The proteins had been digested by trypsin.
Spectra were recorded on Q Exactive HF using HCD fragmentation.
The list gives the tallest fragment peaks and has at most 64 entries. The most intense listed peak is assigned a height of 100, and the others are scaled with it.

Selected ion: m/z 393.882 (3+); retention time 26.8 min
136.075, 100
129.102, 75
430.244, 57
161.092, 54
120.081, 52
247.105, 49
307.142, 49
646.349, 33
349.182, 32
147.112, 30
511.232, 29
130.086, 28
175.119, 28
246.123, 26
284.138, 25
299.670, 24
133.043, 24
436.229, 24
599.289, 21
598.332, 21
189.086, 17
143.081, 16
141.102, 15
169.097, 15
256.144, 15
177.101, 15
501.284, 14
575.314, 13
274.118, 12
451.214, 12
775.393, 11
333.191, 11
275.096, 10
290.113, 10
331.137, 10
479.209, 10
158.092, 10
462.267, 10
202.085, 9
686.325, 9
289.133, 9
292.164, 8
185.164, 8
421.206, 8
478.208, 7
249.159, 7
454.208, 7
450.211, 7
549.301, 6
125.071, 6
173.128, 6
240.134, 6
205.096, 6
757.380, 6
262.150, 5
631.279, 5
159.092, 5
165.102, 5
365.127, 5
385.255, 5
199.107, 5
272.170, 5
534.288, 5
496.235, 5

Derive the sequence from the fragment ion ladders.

With m/z 393.882 and charge 3+, the precursor has a neutral mass of 1178.624 Da.

We read the y series from the C-terminus, starting from water plus a proton (19.018):
y1 175.119: +156.101 = R
y2 262.150: +87.031 = S
y3 349.182: +87.032 = S
y4 462.267: +113.085 = L/I
y5 549.301: +87.034 = S
y6 646.349: +97.048 = P
y7 775.393: +129.044 = E
Gap between the last y ion and the whole peptide (MH+): 404.24 = unidentified residues

Sequence with mass gaps: <gap 404.24>EPSLSSR. L stands for leucine or isoleucine, which have the same mass.

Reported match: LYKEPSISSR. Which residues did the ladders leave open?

LYK accounts for the 404.24 gap (calc. 404.242).
Whole peptide: calculated 1178.630 Da, measured 1178.624.

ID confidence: 99%
Matched peaks:
175.119 y1
262.150 y2
349.182 y3
462.267 y4
549.301 y5
646.349 y6
775.393 y7
534.288 b4
158.092 y1-NH3
757.380 y7-H2O
249.159 a2
421.206 int YKE
136.075 Imm-Y